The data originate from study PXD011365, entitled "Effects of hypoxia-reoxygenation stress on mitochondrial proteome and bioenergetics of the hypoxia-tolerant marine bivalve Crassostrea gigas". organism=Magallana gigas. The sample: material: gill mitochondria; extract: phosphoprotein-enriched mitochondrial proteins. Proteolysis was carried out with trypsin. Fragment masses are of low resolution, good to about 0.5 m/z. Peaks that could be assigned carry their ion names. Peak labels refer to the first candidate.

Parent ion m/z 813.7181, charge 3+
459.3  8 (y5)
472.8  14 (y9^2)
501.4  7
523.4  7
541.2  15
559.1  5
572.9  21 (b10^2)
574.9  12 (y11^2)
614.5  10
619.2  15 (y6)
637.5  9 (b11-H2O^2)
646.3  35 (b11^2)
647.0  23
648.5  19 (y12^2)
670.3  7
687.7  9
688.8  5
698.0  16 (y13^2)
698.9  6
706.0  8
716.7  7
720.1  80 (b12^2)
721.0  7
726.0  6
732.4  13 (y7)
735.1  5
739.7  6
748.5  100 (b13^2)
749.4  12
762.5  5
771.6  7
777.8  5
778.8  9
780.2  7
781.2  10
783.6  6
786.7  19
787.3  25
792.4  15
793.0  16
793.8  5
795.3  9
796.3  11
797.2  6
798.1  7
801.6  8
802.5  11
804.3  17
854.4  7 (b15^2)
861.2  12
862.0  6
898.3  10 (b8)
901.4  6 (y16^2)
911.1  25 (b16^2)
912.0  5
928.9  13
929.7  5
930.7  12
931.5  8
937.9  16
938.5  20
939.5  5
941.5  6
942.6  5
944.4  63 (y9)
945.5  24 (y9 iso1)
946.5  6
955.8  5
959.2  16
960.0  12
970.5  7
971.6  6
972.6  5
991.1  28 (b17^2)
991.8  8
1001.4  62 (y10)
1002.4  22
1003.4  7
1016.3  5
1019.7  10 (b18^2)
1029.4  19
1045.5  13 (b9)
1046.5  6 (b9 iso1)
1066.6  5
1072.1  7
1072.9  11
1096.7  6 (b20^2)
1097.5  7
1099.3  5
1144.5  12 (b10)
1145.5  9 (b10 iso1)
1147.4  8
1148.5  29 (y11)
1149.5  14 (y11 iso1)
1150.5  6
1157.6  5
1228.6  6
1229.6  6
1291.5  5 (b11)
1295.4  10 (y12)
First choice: KLHGDSPYFVM[+15.9949]FGPDIC[+57.0215]GPGTK - confident, 99%
Modified residues: oxidation on M11 and carbamidomethylation on C17 | Formula: C110H163N27O32S2 | Error: -3.0 ppm | Intensity explained: 51% | Cleavages seen: 12 of 21 | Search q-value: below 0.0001